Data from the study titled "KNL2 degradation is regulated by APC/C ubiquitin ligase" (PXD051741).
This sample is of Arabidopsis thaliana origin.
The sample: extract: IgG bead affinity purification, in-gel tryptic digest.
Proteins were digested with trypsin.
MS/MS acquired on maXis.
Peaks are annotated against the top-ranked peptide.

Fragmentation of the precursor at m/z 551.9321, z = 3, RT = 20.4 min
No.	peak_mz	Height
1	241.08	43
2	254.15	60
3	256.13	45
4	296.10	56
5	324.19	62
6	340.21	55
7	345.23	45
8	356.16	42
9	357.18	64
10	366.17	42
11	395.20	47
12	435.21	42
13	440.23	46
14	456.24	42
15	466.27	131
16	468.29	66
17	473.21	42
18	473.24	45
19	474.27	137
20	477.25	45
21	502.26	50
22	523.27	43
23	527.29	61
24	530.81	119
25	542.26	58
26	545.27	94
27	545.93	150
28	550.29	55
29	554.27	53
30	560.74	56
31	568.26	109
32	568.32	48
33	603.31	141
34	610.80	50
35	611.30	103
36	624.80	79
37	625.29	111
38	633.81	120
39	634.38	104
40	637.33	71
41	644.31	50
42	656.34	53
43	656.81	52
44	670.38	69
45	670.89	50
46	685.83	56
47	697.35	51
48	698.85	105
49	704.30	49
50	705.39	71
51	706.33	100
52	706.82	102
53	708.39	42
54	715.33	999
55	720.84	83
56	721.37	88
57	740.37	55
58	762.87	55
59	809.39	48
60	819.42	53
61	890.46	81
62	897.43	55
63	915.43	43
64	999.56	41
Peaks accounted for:
345.23,y3 +AVR
474.27,y4 +E
603.31,y5 +E
740.37,y6 +H
435.21,y7²⁺ +E
762.87,y13²⁺
656.34,b6
241.08,b2-H2O
545.93,prec-H2O³⁺
Best hit: EEGALREEHEEAVR
Match confidence: 90%
Modified residues: none
Elemental formula: C67H108N22O27
Error: -0.6 ppm
Bonds covered: 7 of 13
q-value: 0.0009
Cleavage: one end was not made by the enzyme